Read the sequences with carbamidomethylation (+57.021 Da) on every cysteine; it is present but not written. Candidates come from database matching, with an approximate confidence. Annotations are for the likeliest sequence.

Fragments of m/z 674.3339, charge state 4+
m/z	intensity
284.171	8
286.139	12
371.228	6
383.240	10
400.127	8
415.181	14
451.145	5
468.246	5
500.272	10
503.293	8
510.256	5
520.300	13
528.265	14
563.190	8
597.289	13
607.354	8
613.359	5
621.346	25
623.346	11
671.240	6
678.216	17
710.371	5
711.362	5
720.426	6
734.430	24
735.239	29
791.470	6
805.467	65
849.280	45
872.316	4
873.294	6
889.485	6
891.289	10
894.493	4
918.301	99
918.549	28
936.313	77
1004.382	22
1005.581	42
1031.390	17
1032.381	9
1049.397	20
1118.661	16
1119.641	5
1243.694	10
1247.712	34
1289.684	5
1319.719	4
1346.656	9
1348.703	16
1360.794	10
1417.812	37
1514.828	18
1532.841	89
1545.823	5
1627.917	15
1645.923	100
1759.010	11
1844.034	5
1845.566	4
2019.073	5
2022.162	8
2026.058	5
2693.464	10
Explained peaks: {"284.171": "y2", "383.240": "y3", "520.300": "y4", "621.346": "y5", "734.430": "y6", "805.467": "y7", "918.549": "y8", "1005.581": "y9", "503.293": "y9 2+", "1118.661": "y10", "1247.712": "y11", "1360.794": "y12", "1417.812": "y13", "1532.841": "y14", "1645.923": "y15", "1759.010": "y16", "400.127": "b3", "563.190": "b4", "678.216": "b5", "735.239": "b6", "849.280": "b7", "936.313": "b8", "1049.397": "b9", "1514.828": "y14-H2O", "1627.917": "y15-H2O", "671.240": "b6-CH4SO", "872.316": "b8-CH4SO", "918.301": "b8-H2O", "1031.390": "b9-H2O", "286.139": "int. LDG", "415.181": "int. DGLE", "451.145": "int. DYDG"}
Call: M[+15.9949]HDYDGNSLLDGLELSIAITHVHK, 0.99
Modified residues: oxidation on M1 | Formula: C117H184N32O39S | Backbone bonds with an ion: 20 of 23 | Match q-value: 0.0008 | Protein: Multiple coagulation factor deficiency protein 2 homolog (Mcfd2, Q8K5B2) | Location: 78-101 | Neutral mass: 2693.306 Da

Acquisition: Taxonomy: Mus musculus. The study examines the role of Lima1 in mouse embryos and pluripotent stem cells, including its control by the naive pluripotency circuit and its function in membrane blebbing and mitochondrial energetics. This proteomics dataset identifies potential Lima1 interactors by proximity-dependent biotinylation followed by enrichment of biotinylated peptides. The peptides result from digestion with trypsin. Measured on timsTOF Pro. Charge deconvolution was applied to those fragments whose charge was readable.